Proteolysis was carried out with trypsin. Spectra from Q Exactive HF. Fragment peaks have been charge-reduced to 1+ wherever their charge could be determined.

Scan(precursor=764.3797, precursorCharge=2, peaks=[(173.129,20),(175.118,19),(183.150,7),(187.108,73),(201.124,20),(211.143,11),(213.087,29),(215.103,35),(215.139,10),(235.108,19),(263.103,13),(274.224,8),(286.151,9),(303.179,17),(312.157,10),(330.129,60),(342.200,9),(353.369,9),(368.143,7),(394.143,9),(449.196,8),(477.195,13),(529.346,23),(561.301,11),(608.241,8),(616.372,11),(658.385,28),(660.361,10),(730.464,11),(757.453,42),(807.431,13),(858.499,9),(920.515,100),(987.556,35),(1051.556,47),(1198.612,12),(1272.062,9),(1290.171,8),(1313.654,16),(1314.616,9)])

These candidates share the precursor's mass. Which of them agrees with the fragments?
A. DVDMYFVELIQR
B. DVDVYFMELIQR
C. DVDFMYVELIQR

C. Matched b and y ions: 9 for A, 8 for B and 13 for C.

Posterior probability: 99%
Peak labels:
175.118  y1
303.179  y2
529.346  y4
658.385  y5
757.453  y6
920.515  y7
1051.556  y8
1198.612  y9
1313.654  y10
215.103  b2
330.129  b3
477.195  b4
608.241  b5
286.151  y2-NH3
187.108  a2
235.108  internal-DF-CO
263.103  internal-DF
342.200  internal-VEL
394.143  internal-DFM